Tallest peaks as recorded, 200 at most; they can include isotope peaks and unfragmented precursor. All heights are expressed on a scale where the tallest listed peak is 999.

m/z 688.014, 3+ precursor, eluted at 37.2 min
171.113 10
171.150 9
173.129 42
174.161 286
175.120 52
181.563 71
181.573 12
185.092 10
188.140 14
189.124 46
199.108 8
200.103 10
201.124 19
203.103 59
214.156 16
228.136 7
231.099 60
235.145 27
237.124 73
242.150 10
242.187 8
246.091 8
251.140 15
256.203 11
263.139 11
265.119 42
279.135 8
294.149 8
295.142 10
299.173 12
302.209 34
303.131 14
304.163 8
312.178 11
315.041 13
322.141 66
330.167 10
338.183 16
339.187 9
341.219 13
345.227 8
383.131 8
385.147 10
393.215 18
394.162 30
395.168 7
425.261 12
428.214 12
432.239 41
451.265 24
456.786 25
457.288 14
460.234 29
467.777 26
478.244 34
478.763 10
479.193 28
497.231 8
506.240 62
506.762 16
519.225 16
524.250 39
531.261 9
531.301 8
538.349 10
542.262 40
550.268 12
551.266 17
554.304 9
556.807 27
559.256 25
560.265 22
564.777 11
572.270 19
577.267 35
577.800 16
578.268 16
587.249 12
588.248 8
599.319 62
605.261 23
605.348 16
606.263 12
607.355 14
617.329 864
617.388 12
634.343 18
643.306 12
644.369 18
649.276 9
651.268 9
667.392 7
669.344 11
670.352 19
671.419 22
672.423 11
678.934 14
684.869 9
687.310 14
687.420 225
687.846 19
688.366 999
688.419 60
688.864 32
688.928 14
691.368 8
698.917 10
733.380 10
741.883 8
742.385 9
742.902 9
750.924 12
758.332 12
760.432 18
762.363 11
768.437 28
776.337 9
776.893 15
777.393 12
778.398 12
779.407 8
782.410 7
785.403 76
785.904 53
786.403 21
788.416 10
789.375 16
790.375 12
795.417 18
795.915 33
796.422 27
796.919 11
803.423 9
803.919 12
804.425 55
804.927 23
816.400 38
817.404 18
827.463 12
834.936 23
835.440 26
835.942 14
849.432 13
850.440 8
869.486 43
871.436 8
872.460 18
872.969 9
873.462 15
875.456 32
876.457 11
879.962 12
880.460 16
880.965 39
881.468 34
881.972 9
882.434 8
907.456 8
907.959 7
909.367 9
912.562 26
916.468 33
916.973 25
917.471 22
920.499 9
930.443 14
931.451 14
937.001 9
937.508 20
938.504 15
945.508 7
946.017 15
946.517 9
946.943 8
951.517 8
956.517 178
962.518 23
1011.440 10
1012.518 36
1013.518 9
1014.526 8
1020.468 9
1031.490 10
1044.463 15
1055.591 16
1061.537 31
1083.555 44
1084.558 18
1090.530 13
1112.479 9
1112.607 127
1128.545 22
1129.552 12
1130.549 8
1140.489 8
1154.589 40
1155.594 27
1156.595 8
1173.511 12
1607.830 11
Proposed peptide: TEYVSNTIAAHDNTSLK(ac)R - 90%
PTMs: acetylation on K17
Intensity explained: 14%
Bonds covered: 13 of 17
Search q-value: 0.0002
Species: Saccharomyces cerevisiae
Stretches of unproven order: T1-E2, N13-L16
Marked peaks:
  175.120 y1
  345.227 y2
  760.432 y6
  875.456 y7
  1012.518 y8
  506.762 y8^2
  1083.555 y9
  1154.589 y10
  577.800 y10^2
  634.343 y11^2
  684.869 y12^2
  741.883 y13^2
  785.403 y14^2
  834.936 y15^2
  916.468 y16^2
  231.099 b2
  394.162 b3
  733.380 y13-17^2
  776.893 y14-17^2
  907.456 y16-18^2
  203.103 a2
  395.168 b3 M+1
  742.385 y13^2 M+1
  777.393 y14-17^2 M+1
  785.904 y14^2 M+1
  786.403 y14^2 M+2
  835.440 y15^2 M+1
  835.942 y15^2 M+2
  876.457 y7 M+1
  907.959 y16-18^2 M+1
  916.973 y16^2 M+1
  917.471 y16^2 M+2
  1013.518 y8 M+1
  1014.526 y8 M+2
  1084.558 y9 M+1
  1155.594 y10 M+1
  1156.595 y10 M+2
Probable second peptide in the scan: TYGVSTTEIIHR (2+, m/z 688.86): b2 265.119, y2 312.178, b3 322.141, y3 425.261, y4 538.349, y5 667.392, y6 768.437, y7 869.486, y8 956.517, y9 1055.591, y10 1112.607

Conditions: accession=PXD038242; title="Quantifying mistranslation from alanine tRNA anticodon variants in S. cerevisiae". Organism of origin: Saccharomyces cerevisiae. Sample details: material: cells; medium: medium lacking leucine and uracil. The sample was digested using trypsin. Instrument: Orbitrap Eclipse, HCD.